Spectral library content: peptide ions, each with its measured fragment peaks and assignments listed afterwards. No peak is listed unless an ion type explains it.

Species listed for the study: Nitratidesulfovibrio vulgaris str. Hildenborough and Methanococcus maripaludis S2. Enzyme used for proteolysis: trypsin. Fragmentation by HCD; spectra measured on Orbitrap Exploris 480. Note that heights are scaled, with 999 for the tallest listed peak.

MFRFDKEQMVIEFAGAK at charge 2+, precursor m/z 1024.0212
129.1026 338 y1-18
147.1134 337 y1
218.1508 265 y2
275.1725 961 y3
346.2102 756 y4
435.2182 271 b3
493.2792 929 y5
622.3227 732 y6
697.3151 898 b5
735.4065 544 y7
777.8787 193 b12^2
778.3810 206 b12^2 isotope
950.9561 255 b16^2
951.4643 324 b16^2 isotope
954.4531 214 b7
1015.0108 377 precursor-18^2
1015.5073 999 precursor-17^2
1082.5125 185 b8
1213.5530 210 b9
1312.6265 377 b10
1350.7144 337 y12
1425.7080 341 b11
1554.7535 372 b12
Confidence in the match: near certain, 99%

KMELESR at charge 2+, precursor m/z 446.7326
101.1076 42 a1
104.0530 39 imm. M
175.1192 67 y1
243.1133 24 b2-17
260.1437 27 b2
261.0914 23 ME internal
262.1516 189 y2
389.1838 26 b3
391.1945 65 y3
437.7287 36 precursor-18^2
438.2191 244 precursor-17^2
504.2794 187 y4
615.3083 69 y5-18
631.3113 25 b5
633.3213 682 y5
764.3630 999 y6
Confidence in the match: near certain, 99%

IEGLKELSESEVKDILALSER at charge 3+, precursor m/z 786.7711
102.0553 138 imm. E
175.1203 209 y1
185.1293 129 LA internal
215.1403 277 a2
243.1348 284 b2
300.1566 321 b3
385.2498 131 LALS internal
391.1964 165 y3
504.2824 176 y4
522.8110 248 y9^2
572.3447 224 y10^2
575.3177 516 y5
670.3798 127 b6
680.3812 144 y12^2
688.4033 643 y6
706.0583 345 y19^3
749.0752 251 y20^3
779.4096 381 b14^2
780.7663 144 precursor-18^3
788.4144 168 y14^2
801.4924 304 y7
844.9630 192 y15^2
909.4858 415 y16^2
916.5142 999 y8
973.5278 459 y17^2
999.5430 135 b9
1044.6107 428 y9
1058.5886 388 y19^2
1215.6212 237 b11
1314.6887 226 b12
Confidence in the match: near certain, 99%